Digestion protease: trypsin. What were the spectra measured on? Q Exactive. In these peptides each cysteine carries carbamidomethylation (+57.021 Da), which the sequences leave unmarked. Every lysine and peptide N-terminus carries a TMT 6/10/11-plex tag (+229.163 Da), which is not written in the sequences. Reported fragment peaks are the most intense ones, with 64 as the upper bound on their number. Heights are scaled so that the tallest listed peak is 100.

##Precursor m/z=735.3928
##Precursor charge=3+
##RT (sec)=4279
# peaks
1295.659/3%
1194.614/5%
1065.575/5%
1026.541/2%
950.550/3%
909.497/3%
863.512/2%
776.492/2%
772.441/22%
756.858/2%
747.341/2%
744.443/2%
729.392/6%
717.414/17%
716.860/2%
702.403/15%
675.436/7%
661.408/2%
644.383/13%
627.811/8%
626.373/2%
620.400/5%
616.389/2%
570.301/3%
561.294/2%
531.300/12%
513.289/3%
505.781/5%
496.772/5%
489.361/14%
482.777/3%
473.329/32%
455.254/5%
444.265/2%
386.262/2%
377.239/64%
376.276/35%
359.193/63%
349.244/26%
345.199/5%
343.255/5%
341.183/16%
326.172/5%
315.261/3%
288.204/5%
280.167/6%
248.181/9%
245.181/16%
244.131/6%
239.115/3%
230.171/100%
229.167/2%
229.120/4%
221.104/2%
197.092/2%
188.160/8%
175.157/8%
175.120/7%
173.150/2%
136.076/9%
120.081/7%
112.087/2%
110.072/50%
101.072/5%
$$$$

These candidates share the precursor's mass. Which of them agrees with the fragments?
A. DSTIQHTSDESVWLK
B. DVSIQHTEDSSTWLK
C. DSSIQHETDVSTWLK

Choice B (DVSIQHTEDSSTWLK). Looking at matched b and y ions, we get 5 for A, 21 for B and 7 for C.

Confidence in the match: 99%
Identified fragments: immonium Q 101.072, immonium H 110.072, intact tag 230.171, y2^2+ 245.181, b1 345.199, y1 376.276, b2 444.265, b6^2+ 455.254, y2 489.361, b7-18^2+ 496.772, b7^2+ 505.781, b3-18 513.289, b3 531.300, b8-18^2+ 561.294, b8^2+ 570.301, a4 616.389, b4-18 626.373, b9^2+ 627.811, b4 644.383, y3 675.436, y10^2+ 716.860, precursor-18^3+ 729.392, a5 744.443, b12-17^2+ 756.858, b5 772.441, y4 776.492, y5 863.512, b6 909.497, y6 950.550, y7 1065.575, y8 1194.614, y9 1295.659